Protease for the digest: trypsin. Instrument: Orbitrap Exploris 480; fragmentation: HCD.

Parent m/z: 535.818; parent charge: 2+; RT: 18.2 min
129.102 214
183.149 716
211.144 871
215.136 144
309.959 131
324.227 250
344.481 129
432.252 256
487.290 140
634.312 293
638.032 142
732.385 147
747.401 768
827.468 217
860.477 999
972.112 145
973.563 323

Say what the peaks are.
y_3 +ERK: 432.252
y_5 +SD: 634.312
y_6 +I: 747.401
y_7 +I: 860.477
y_8 +L: 973.563
y_8²⁺: 487.290
b_2 +PL: 211.144
b_3 +I: 324.227
y_1-H2O: 129.102
a_2: 183.149

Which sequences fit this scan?
1) PLIISDERK, probability 90%

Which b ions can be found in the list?
b2 and b3.

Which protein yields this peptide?
Citrate synthase (CPZ25_003670, A0A4P9C778), residues 372 to 380.

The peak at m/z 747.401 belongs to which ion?
The peak at m/z 747.401 is assigned to y_6, which represents the last 6 residues (ISDERK), charge 1+.